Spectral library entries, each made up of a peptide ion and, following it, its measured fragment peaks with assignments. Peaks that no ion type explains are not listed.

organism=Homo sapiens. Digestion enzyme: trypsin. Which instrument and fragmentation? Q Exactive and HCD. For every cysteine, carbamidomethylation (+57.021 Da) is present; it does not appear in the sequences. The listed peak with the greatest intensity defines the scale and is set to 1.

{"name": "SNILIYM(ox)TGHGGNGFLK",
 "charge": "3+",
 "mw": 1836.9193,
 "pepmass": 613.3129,
 "Mz": [110.072,115.051,120.081,129.103,130.087,136.076,147.113,174.088,184.072,185.056,199.181,200.140,202.083,227.176,228.135,249.160,260.197,277.155,287.172,297.156,298.140,311.107,315.167,390.240,411.223,415.219,428.251,464.289,494.254,535.774,567.775,617.305,635.352,640.301,640.799,649.305,673.849,692.375,705.848,730.389,730.891,762.390,829.432,886.456,987.504,1070.537,1233.607,1234.610,1297.603],
 "abundance": [0.080,0.065,0.105,0.130,0.102,0.157,0.207,0.057,0.022,0.117,0.204,0.037,1.000,0.142,0.026,0.055,0.098,0.038,0.062,0.021,0.028,0.046,0.237,0.023,0.030,0.030,0.039,0.019,0.031,0.059,0.064,0.114,0.029,0.025,0.028,0.147,0.052,0.112,0.062,0.038,0.045,0.049,0.054,0.078,0.091,0.024,0.019,0.022,0.020],
 "ann": ["imm(H)","GG internal","imm(F)","y1-H2O","y1-NH3","imm(Y)","y1","a2","b2-H2O","b2-NH3","IL-CO internal","NI-CO internal","b2","IL internal","NI internal","IY-CO internal","y2","IY internal","a3","b3-H2O","b3-NH3","YM(ox) internal","b3","y3-NH3","b4-NH3","y8(2+)","b4","y4","y10(2+)","y11-CH4SO(2+)","y11(2+)","y12-CH4SO(2+)","y6","y12-H2O(2+)","y12-H2O(2+) isotope","y12(2+)","y13-CH4SO(2+)","y7","y13(2+)","y14-CH4SO(2+)","y14-CH4SO(2+) isotope","y14(2+)","y8","y9","y10","y11-CH4SO","y12-CH4SO","y12-CH4SO isotope","y12"]}
Certainty: almost certain, 99%